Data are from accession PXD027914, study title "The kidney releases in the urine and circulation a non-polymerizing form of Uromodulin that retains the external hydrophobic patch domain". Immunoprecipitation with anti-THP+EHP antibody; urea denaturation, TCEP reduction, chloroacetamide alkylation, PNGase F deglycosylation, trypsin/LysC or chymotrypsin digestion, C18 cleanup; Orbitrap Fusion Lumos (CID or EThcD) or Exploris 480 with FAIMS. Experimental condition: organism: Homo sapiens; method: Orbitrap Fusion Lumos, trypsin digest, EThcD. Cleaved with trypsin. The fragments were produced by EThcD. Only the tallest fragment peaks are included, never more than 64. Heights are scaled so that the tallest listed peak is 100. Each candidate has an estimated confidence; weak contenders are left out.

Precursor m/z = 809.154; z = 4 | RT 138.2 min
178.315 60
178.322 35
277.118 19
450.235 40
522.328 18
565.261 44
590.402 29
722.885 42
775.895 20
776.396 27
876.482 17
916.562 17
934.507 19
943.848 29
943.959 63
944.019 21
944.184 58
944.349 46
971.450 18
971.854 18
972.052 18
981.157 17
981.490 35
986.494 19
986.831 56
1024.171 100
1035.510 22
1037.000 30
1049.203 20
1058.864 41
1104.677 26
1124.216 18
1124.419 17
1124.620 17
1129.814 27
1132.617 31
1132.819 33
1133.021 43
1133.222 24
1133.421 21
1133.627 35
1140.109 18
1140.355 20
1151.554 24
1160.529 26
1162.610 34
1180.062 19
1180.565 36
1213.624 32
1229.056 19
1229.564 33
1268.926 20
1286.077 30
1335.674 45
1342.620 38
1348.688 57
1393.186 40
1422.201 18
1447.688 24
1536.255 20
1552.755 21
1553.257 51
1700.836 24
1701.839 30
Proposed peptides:
#1 FEVGDLVVGATGWQSHC[+57.0215]IC[+57.0215]EGHNLIPLPK [secure]
Modifications: carbamidomethylation on C17 and carbamidomethylation on C19 | Elemental formula: C144H221N39O42S2 | Calculated monoisotopic mass: 3232.5798 Da | Share of listed intensity explained: 55% | Bond coverage: 15 of 28 | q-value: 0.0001
Fragment assignments:
| m/z | ion |
|---|---|
| 775.895 | y13²⁺ |
| 986.494 | y27³⁺ |
| 943.959 | z16²⁺ |
| 1037.000 | z17²⁺ |
| 1151.554 | z20²⁺ |
| 1180.062 | z21²⁺ |
| 1335.674 | z24²⁺ |
| 1393.186 | z25²⁺ |
| 981.157 | z27³⁺ |
| 1024.171 | z28³⁺ |
| 277.118 | b2 |
| 450.235 | c4 |
| 565.261 | c5 |
| 876.482 | c8 |
| 1162.610 | c12 |
| 1348.688 | c13 |
| 1700.836 | c16 |
| 1160.529 | c21²⁺ |
| 1229.056 | c22²⁺ |
| 1286.077 | c23²⁺ |
| 1342.620 | c24²⁺ |
| 1447.688 | c26²⁺ |
| 1552.755 | c28²⁺ |
| 1035.510 | c28³⁺ |
| 916.562 | z8+H |
| 776.396 | y13²⁺ isotope |
| 981.490 | z27³⁺ isotope |
| 986.831 | y27³⁺ isotope |
| 1180.565 | z21²⁺ isotope |
| 1229.564 | c22²⁺ isotope |
| 1553.257 | c28²⁺ isotope |
| 1701.839 | c16 isotope |